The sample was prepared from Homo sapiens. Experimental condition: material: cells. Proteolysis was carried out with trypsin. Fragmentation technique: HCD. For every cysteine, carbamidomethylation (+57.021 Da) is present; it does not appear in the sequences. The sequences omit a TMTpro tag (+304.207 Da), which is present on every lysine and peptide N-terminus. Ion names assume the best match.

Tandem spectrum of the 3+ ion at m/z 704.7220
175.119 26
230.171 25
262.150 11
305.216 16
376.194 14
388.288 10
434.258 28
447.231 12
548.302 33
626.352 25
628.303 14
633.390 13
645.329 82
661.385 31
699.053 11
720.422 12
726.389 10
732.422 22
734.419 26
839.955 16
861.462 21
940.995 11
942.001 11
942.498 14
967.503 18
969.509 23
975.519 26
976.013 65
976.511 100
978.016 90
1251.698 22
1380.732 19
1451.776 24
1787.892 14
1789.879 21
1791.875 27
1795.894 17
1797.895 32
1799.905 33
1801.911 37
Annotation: 175.119 (y1 +R); 262.150 (y2 +S); 376.194 (y4 +GG); 447.231 (y5 +A); 645.329 (y7 +PT); 1251.698 (y10 +SSK); 626.352 (y10++); 1380.732 (y11 +E); 1451.776 (y12 +A); 726.389 (y12++); 839.955 (y14++ +NL); 434.258 (b1 +E); 548.302 (b2 +N); 661.385 (b3 +L); 732.422 (b4 +A); 861.462 (b5 +E); 734.419 (b8++ +SSK); 628.303 (y7-NH3); 633.390 (a3); 699.053 (prec-NH3+++); 305.216 (cleaved tag)
Hits:
- ENLAESSKPTAGGSR | very high, 99%
Chemical formula: C76[13C]14H152N22[15N]4O31
Calculated monoisotopic mass: 2111.1468 Da
Error: -1.2 ppm
Explained intensity: 45%
Protein match: Centromere protein F (CENPF, P49454)
Residues: 3030-3044
Organism: Homo sapiens
Order not fixed by the main ion series: S6-K8, P9-T10